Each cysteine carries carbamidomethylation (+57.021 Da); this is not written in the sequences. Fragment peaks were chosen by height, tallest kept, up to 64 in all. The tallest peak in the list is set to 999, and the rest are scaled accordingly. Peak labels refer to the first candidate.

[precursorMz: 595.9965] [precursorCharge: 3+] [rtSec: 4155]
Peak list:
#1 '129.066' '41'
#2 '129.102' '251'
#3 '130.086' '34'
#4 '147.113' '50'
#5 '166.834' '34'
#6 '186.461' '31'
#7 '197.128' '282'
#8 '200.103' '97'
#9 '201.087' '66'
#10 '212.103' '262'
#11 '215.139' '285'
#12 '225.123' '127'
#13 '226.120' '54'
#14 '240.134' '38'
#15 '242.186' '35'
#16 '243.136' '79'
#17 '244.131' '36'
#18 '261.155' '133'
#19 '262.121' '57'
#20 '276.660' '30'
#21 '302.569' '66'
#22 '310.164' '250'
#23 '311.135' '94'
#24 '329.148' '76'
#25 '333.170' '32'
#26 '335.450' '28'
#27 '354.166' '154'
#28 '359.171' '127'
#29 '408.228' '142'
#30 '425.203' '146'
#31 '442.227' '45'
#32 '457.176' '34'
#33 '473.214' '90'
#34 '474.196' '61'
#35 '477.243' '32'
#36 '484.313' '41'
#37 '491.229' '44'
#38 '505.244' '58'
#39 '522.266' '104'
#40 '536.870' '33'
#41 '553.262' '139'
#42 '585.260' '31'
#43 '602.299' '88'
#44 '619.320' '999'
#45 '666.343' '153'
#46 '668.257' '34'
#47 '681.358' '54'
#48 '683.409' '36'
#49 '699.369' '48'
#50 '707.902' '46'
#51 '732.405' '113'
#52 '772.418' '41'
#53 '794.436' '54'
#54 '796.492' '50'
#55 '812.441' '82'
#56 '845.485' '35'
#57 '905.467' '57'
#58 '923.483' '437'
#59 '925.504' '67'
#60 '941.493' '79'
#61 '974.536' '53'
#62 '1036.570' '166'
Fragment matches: {"y1 +K": 147.113, "y2 +N": 261.155, "y3 +F": 408.228, "y4 +N": 522.266, "y5 +P": 619.320, "y5 2+": 310.164, "y6 +I": 732.405, "y7 +I": 845.485, "y8 +E": 974.536, "y12 2+": 707.902, "y13 2+ +E": 772.418, "b2 +EL": 243.136, "b7": 812.441, "b8 +E": 941.493, "y1-H2O": 129.102, "y1-NH3": 130.086, "y2-NH3": 244.131, "y4-NH3": 505.244, "y5-NH3": 602.299, "b2-H2O": 225.123, "b3-H2O": 354.166, "b4-H2O": 425.203, "b5-H2O": 553.262, "b6-H2O": 666.343, "b7-H2O": 794.436, "b8-H2O": 923.483, "b9-H2O": 1036.570, "b12-NH3 2+": 681.358, "a2": 215.139, "internal-AQ": 200.103, "internal-EA": 201.087, "internal-PN": 212.103, "internal-LK": 242.186, "internal-NF": 262.121, "internal-EAQ-H2O": 311.135, "internal-EAQ": 329.148, "internal-PNF": 359.171, "internal-LEAQ": 442.227, "internal-PNFN": 473.214, "internal-LKEI": 484.313}
Sequence: ELEAQLKEIIPNFNK (98%)
Chemical formula: C81H132N20O25
Precursor error: +0.2 ppm
Explained intensity: 82%
Bond coverage: 10 of 14
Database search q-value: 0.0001
Species: Aspergillus brasiliensis
Measured neutral mass: 1784.968 Da

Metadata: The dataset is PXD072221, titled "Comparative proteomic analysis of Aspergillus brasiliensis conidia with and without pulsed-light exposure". Biological source: Aspergillus brasiliensis CBS 101740. Conditions of this sample: strain: CBS 101740; material: conidia; treatment: untreated control; dose: 0 J/cm2. Cleavage enzyme: trypsin. Instrument | Q Exactive HF.